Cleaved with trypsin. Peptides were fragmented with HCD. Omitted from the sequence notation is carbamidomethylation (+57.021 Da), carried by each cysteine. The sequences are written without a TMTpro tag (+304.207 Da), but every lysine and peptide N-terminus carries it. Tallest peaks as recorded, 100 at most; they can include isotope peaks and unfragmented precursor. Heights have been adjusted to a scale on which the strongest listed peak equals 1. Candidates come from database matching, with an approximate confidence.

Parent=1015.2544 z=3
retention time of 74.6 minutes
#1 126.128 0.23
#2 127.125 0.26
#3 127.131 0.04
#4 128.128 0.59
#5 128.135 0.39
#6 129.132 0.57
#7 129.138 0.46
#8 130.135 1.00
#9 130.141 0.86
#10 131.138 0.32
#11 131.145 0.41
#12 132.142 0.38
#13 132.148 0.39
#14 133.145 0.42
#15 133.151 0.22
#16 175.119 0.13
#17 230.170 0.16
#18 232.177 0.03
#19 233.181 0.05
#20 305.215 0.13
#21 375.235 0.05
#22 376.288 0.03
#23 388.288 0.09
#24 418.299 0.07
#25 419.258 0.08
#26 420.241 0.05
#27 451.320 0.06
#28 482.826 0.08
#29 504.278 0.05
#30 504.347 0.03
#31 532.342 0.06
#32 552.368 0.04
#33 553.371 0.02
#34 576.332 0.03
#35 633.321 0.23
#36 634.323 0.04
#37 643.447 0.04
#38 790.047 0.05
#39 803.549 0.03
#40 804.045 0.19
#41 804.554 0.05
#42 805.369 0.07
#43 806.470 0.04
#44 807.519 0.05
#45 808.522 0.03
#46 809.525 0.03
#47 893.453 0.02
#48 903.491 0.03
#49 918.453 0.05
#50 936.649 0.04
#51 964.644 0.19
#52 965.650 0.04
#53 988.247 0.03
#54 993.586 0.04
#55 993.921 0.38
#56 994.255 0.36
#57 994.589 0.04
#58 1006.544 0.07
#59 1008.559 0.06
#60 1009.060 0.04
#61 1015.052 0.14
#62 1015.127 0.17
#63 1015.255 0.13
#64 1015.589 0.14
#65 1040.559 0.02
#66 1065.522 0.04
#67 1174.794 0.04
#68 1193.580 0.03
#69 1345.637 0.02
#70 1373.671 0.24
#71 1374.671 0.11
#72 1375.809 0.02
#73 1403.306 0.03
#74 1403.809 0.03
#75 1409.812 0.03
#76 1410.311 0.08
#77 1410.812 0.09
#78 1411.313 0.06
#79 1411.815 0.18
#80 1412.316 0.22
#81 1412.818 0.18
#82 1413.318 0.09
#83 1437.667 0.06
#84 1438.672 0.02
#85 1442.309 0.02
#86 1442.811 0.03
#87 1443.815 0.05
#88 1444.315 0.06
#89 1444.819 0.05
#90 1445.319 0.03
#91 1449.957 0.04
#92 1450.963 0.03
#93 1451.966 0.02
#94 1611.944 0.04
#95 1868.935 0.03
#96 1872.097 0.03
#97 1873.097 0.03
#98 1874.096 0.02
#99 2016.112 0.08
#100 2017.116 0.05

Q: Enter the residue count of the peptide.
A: Number of residues: 18.

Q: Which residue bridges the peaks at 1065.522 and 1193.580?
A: Taking the difference yields 128.058, in agreement with glutamine (Q), residue mass 128.059.

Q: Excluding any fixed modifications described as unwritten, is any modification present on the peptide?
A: Yes. Modification(s): oxidation on M8.

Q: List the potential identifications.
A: NLKPIKPM(ox)QFLGDEETVR, probability 99%

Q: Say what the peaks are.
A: tag reporter at 126.128; tag reporter at 127.125; tag reporter at 127.131; tag reporter at 128.128; tag reporter at 128.135; tag reporter at 129.132; tag reporter at 129.138; tag reporter at 130.135; tag reporter at 130.141; tag reporter at 131.138; tag reporter at 131.145; tag reporter at 132.142; tag reporter at 132.148; tag reporter at 133.145; tag reporter at 133.151; y1 at 175.119; intact tag at 305.215; y3 at 375.235; b1 at 419.258; b3^2+ at 482.826; y4 at 504.278; a2 at 504.347; b2 at 532.342; y5 at 633.321; y5 isotope at 634.323; internal LKP at 643.447; b6^2+ at 804.045; b6^2+ isotope at 804.554; y7 at 805.369; y8 at 918.453; a3 at 936.649; b3 at 964.644; b3 isotope at 965.650; precursor-CH4SO^3+ at 993.921; precursor-CH4SO^3+ isotope at 994.255; precursor-CH4SO^3+ 2nd isotope at 994.589; y15-CH4SO^2+ at 1008.559; y15-CH4SO^2+ isotope at 1009.060; precursor^3+ at 1015.255; internal PIKPM(ox)Q at 1015.589; y15^2+ at 1040.559; y9 at 1065.522; y10 at 1193.580; y12-CH4SO at 1373.671; y12-CH4SO isotope at 1374.671; y12 at 1437.667; y12 isotope at 1438.672; y15-CH4SO at 2016.112; y15-CH4SO isotope at 2017.116

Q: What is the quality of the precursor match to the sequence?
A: m/z calculated: 1015.2525. Resulting error: +1.8 ppm.